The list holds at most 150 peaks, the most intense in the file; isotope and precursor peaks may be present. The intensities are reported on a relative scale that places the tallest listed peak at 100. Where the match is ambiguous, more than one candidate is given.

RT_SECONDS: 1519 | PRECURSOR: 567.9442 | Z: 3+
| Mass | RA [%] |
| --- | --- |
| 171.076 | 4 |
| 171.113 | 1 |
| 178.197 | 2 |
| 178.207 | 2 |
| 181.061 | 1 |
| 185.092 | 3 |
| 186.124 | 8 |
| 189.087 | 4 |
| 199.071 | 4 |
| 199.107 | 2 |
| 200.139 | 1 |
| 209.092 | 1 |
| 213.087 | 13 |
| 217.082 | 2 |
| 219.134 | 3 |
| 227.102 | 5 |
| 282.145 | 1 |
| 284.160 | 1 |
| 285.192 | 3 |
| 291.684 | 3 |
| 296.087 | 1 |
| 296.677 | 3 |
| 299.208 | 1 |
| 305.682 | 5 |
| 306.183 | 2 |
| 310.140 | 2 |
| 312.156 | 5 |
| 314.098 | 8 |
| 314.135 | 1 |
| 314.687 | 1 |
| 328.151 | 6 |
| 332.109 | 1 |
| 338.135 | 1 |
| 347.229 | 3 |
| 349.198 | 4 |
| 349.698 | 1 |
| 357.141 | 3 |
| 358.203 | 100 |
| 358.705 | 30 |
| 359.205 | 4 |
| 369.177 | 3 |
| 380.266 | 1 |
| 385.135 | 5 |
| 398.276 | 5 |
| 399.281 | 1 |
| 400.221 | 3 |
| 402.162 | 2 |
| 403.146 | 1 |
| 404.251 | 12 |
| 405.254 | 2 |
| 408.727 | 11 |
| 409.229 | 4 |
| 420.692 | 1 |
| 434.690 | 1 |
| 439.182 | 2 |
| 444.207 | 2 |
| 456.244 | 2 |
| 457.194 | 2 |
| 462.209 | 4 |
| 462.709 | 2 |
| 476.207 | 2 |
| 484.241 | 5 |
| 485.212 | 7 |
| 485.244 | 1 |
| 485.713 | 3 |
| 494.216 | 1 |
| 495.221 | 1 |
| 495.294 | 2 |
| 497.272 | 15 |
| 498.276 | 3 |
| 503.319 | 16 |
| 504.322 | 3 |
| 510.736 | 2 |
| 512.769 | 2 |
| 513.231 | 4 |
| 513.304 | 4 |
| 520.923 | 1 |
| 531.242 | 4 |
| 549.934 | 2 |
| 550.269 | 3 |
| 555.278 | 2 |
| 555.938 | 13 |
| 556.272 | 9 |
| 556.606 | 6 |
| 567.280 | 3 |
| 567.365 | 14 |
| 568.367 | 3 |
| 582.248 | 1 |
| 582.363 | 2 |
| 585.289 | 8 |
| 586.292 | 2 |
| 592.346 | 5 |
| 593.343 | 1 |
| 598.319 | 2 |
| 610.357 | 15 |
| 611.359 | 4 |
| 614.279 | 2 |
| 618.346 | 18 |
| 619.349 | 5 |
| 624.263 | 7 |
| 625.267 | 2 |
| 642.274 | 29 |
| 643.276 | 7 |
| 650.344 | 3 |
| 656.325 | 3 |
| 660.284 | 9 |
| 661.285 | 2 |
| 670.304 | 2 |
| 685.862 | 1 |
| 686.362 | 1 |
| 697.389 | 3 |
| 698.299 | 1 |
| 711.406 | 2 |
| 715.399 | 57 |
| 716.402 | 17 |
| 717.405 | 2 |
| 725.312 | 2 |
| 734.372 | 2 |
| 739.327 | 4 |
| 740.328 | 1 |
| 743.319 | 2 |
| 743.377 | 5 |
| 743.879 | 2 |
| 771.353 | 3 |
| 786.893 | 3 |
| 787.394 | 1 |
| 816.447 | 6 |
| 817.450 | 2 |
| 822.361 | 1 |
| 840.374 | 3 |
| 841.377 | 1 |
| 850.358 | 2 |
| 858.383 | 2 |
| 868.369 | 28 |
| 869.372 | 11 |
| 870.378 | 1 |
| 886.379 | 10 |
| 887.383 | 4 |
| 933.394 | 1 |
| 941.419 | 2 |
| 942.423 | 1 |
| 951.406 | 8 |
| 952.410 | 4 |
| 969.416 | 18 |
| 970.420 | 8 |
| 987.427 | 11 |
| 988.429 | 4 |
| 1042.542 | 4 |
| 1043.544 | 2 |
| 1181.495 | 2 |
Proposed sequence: ESDAKEPETPDVGKLS - firm, 99%
PTMs: none
Molecular formula: C71H116N18O30
Precursor mass error: +0.2 ppm
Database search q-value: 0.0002
Protein match: Uncharacterized protein (LOC112275912, A0A2K1IJ93)
Ion assignments: 219.134 = y2; 347.229 = y3; 404.251 = y4; 503.319 = y5; 618.346 = y6; 715.399 = y7; 358.203 = y7^2; 816.447 = y8; 408.727 = y8^2; 1042.542 = y10; 650.344 = y12^2; 685.862 = y13^2; 743.377 = y14^2; 786.893 = y15^2; 217.082 = b2; 332.109 = b3; 403.146 = b4; 531.242 = b5; 660.284 = b6; 886.379 = b8; 987.427 = b9; 494.216 = b9^2; 697.389 = y7-18; 349.198 = y7-18^2; 512.769 = y10-18^2; 734.372 = y14-18^2; 199.071 = b2-18; 314.098 = b3-18; 385.135 = b4-18; 513.231 = b5-18; 642.274 = b6-18; 739.327 = b7-18; 868.369 = b8-18; 434.690 = b8-18^2; 969.416 = b9-18; 485.212 = b9-18^2; 1181.495 = b11-18; 189.087 = a2; 858.383 = a8; 171.113 = internal TP-28; 185.092 = internal PD-28; 186.124 = internal GK; 199.107 = internal TP; 200.139 = internal AK; 209.092 = internal EP-18; 213.087 = internal PD; 227.102 = internal EP; 285.192 = internal VGK; 299.208 = internal GKL; 310.140 = internal PET-18; 312.156 = internal PDV; 314.135 = internal TPD; 328.151 = internal PET; 369.177 = internal PDVG; 398.276 = internal VGKL; 400.221 = internal DVGK; 444.207 = internal DAKE; 457.194 = internal EPET; 484.241 = internal KEPE; 497.272 = internal PDVGK; 610.357 = internal PDVGKL; 349.698 = y7-18^2 isotope; 358.705 = y7^2 isotope; 359.205 = y7^2 2nd isotope; 399.281 = internal VGKL isotope; 405.254 = y4 isotope; 409.229 = y8^2 isotope; 485.244 = internal KEPE isotope; 485.713 = b9-18^2 isotope; 498.276 = internal PDVGK isotope; 504.322 = y5 isotope; 611.359 = internal PDVGKL isotope; 619.349 = y6 isotope; 643.276 = b6-18 isotope; 661.285 = b6 isotope; 686.362 = y13^2 isotope; 716.402 = y7 isotope; 717.405 = y7 2nd isotope; 740.328 = b7-18 isotope; 743.879 = y14^2 isotope; 787.394 = y15^2 isotope; 817.450 = y8 isotope; 869.372 = b8-18 isotope; 870.378 = b8-18 2nd isotope; 887.383 = b8 isotope; 970.420 = b9-18 isotope; 988.429 = b9 isotope; 1043.544 = y10 isotope

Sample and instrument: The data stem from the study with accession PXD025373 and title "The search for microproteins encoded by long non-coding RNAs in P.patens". The sample was obtained from Physcomitrium patens. The sample: material: gametophore; extract: endogenous peptides. Enzyme field: none; sample not digested. Recorded with HCD fragmentation (instrument: Q Exactive HF).